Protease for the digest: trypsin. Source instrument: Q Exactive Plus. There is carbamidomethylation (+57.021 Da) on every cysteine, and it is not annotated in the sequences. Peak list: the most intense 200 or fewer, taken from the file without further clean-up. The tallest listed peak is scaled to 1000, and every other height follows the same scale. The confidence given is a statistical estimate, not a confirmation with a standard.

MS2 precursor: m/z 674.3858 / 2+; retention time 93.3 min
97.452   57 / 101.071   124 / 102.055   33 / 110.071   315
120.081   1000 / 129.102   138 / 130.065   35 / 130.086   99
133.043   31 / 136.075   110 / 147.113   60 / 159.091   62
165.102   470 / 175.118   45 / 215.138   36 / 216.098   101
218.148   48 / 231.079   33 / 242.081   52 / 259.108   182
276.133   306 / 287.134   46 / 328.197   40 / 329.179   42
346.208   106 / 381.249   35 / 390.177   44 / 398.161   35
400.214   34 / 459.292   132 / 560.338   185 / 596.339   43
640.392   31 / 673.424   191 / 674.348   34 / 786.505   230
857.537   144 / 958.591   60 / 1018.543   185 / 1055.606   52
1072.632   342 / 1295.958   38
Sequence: FQNTAILTIQAK - confident, 99%
Modified residues: none
Calculated monoisotopic mass: 1346.7558 Da
Bonds covered: 9 of 11
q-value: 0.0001
Residues whose order the peaks leave open: F1-Q2
Fragment assignments:
m/z 147.113: y1
m/z 218.148: y2
m/z 346.208: y3
m/z 459.292: y4
m/z 560.338: y5
m/z 786.505: y7
m/z 857.537: y8
m/z 958.591: y9
m/z 1072.632: y10
m/z 276.133: b2
m/z 390.177: b3
m/z 129.102: y1-H2O
m/z 130.086: y1-NH3
m/z 328.197: y3-H2O
m/z 329.179: y3-NH3
m/z 1055.606: y10-NH3
m/z 259.108: b2-NH3
m/z 215.138: LT internal
m/z 216.098: NT internal
m/z 287.134: NTA internal
m/z 101.071: immonium Q
m/z 120.081: immonium F